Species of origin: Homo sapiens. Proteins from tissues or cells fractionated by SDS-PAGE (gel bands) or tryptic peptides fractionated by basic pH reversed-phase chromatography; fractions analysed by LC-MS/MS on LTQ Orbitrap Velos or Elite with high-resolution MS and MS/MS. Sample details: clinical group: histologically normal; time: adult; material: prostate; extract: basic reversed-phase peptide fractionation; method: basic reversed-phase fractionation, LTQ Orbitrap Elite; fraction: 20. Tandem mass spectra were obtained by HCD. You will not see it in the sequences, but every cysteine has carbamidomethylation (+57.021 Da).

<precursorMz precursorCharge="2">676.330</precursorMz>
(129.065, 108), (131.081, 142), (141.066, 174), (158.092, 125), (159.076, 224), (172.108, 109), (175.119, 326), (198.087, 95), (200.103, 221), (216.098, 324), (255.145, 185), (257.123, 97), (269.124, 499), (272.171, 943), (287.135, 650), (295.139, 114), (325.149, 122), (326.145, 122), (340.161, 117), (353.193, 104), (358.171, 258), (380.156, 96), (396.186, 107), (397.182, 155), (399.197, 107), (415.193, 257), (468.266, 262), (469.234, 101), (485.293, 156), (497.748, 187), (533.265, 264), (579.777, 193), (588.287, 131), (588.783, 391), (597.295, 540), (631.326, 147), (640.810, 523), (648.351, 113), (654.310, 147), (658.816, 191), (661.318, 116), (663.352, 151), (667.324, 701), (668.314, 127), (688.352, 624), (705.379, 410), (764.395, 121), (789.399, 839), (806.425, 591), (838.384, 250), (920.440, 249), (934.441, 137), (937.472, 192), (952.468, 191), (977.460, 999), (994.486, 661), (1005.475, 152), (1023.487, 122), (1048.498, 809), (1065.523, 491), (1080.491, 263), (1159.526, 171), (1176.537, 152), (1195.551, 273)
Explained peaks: 129.065 int. AG, 131.081 a2, 141.066 b2-H2O, 158.092 y1-NH3, 159.076 b2, 172.108 int. QA-CO, 175.119 y1, 198.087 int. SQ-H2O, 200.103 int. QA, 216.098 int. SQ, 255.145 y2-NH3, 257.123 int. QAG, 269.124 b3-H2O, 272.171 y2, 287.135 b3, 340.161 b4-H2O, 353.193 y6++, 358.171 b4, 397.182 b5-H2O, 415.193 b5, 468.266 y4-NH3, 469.234 y8++, 485.293 y4, 497.748 y9++, 533.265 y10++, 588.287 y11-H2O++, 588.783 y11-NH3++, 597.295 y11++, 631.326 y5-NH3, 640.810 y12++, 648.351 y5, 667.324 precursor-H2O++, 688.352 y6-NH3, 705.379 y6, 789.399 y7-NH3, 806.425 y7, 920.440 y8-NH3, 937.472 y8, 977.460 y9-NH3, 994.486 y9, 1048.498 y10-NH3, 1065.523 y10, 1080.491 b11, 1159.526 b12-H2O
Possible sequences:
1. ASQAGMTGYGRPR | 0.99
Modifications: none | Chemical formula: C55H90N20O18S | Calculated mass: 1350.6463 Da | Protein's organism: Homo sapiens | Observed mass: 1350.645 Da